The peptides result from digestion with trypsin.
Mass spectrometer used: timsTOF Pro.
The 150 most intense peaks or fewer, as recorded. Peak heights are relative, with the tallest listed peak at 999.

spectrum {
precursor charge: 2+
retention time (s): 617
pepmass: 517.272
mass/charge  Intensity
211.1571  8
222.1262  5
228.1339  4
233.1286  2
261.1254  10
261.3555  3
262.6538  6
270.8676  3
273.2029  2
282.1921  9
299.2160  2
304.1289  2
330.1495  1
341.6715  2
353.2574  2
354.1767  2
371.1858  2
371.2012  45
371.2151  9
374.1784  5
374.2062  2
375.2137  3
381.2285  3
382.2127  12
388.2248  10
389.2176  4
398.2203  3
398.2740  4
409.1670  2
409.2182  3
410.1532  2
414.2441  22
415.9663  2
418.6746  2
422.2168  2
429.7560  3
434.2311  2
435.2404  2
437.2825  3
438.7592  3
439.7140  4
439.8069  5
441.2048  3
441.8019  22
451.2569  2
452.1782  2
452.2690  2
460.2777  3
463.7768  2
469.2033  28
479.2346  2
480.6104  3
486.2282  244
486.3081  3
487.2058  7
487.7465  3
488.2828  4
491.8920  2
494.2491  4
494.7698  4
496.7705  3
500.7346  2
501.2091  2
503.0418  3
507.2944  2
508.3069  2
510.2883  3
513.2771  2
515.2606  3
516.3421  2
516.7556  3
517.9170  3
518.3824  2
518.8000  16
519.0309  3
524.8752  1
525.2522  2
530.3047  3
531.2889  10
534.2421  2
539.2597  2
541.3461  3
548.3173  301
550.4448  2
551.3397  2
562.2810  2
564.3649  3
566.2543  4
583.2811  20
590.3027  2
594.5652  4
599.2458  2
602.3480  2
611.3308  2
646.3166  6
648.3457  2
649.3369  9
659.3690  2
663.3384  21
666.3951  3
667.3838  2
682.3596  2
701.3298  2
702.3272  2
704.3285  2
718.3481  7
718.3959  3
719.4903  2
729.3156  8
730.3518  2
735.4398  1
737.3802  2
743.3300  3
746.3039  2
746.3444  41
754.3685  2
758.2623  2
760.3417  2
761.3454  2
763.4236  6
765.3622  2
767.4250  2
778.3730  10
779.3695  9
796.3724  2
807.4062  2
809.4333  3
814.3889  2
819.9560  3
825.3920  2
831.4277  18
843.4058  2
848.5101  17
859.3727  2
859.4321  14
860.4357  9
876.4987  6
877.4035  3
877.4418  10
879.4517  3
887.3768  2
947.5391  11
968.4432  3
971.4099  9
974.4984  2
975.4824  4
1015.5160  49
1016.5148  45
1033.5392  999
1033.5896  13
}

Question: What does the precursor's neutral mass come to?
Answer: Subtract 1.00728 from the m/z and multiply the result by 2: 1032.529 Da.

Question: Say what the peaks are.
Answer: {"548.3173": "y4", "663.3384": "y5", "778.3730": "y6", "877.4418": "y7", "371.2012": "b3", "486.2282": "b4", "583.2811": "b5", "746.3444": "b6", "859.4321": "b7", "434.2311": "y3-NH3", "530.3047": "y4-H2O", "531.2889": "y4-NH3", "646.3166": "y5-NH3", "354.1767": "b3-NH3", "469.2033": "b4-NH3", "566.2543": "b5-NH3", "729.3156": "b6-NH3", "718.3481": "a6", "831.4277": "a7", "1033.5392": "prec", "374.2062": "internal-PYL", "779.3695": "y6 isotope", "860.4357": "b7 isotope"}

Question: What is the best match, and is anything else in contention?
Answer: RVDDPYLR [99%]

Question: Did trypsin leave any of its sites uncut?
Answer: Yes, 1; the enzyme did not cut after R1.